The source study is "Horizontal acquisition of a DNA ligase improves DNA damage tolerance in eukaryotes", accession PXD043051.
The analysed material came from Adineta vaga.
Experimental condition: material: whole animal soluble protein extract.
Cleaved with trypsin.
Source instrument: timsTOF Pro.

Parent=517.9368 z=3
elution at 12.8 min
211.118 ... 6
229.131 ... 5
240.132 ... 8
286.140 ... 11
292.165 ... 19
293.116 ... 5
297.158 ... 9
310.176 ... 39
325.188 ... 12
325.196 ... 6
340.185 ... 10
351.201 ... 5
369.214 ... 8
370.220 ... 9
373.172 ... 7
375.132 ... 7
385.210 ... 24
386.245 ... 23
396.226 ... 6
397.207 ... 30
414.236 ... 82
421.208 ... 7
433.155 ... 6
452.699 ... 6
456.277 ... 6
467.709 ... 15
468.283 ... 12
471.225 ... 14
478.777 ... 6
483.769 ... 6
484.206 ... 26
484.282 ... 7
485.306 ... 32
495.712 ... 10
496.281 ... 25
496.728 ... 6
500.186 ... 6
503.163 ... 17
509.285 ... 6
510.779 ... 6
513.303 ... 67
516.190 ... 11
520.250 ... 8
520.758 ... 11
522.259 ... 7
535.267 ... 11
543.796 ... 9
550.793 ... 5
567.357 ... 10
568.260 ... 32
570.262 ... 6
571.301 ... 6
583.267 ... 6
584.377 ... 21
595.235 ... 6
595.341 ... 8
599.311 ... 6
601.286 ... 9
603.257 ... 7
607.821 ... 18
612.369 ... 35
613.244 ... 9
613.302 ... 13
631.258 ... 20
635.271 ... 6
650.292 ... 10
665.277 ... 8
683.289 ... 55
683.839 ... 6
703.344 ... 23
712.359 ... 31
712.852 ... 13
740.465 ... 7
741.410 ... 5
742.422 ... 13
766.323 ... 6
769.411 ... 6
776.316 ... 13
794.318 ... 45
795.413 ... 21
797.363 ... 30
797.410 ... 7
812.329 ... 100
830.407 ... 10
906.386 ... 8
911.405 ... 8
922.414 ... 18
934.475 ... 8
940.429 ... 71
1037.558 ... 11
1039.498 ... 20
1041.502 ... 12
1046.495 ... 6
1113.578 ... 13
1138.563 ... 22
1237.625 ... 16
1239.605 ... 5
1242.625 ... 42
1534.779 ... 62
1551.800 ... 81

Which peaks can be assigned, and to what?
ion	m/z
y2	310.176
y4	568.260
y5	683.289
y6	812.329
y7	940.429
y8	1039.498
y8^2+	520.250
y9	1138.563
y10	1237.625
y11^2+	683.839
y12^2+	712.359
b4	414.236
b5	513.303
b6	612.369
b7	740.465
b10	1113.578
b11	1242.625
b12^2+	703.344
y2-H2O	292.165
y3-H2O	421.208
y5-H2O	665.277
y6-H2O	794.318
y7-H2O	922.414
b3-H2O	297.158
b4-H2O	396.226
b4-NH3	397.207
b5-NH3	496.281
b6-NH3	595.341
b9-H2O^2+	483.769
b11-NH3^2+	613.302
a5	485.306
a6	584.377
precursor	1551.800
int GEV	286.140
int EY	293.116
int KED	373.172
int GEVV	385.210
int EDEE	503.163

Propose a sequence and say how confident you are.
KGEVVVKEDEEYK
Confidence: 99%

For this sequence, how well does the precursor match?
Theoretical m/z 517.9349; mass error +3.7 ppm.

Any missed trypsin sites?
n = 2; after K1 and K7.